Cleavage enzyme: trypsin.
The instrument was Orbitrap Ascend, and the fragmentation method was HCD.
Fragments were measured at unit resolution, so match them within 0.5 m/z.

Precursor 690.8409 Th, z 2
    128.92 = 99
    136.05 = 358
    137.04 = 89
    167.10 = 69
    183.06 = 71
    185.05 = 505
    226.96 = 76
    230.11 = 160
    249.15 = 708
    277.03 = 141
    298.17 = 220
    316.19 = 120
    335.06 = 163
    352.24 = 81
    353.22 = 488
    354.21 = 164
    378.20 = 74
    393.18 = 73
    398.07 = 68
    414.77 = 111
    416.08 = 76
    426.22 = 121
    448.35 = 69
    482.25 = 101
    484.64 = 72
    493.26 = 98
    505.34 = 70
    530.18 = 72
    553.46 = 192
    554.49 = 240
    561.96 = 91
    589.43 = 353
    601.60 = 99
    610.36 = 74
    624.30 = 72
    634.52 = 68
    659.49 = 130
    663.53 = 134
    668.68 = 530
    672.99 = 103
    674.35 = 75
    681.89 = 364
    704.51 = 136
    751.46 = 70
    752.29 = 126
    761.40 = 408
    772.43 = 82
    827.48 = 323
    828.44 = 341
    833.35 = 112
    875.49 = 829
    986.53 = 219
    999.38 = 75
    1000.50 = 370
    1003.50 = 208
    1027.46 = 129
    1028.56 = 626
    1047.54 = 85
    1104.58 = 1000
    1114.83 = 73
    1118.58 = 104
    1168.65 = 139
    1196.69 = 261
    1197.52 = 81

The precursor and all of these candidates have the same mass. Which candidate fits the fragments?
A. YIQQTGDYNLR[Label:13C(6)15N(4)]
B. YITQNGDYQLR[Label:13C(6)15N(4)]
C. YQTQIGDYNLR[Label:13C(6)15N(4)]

Answer: B
For the b and y ions, the match counts are 6 for A, 13 for B and 5 for C.

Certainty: 0.99
Peaks accounted for: 167.10 is y1-18, 185.05 is y1, 249.15 is a2, 277.03 is b2, 298.17 is y2, 378.20 is b3, 426.22 is y3, 589.43 is y4, 681.89 is prec-18^2+, 704.51 is y5, 761.40 is y6, 875.49 is y7, 986.53 is y8-17, 1003.50 is y8, 1104.58 is y9, 1196.69 is b10, 1197.52 is b10 iso1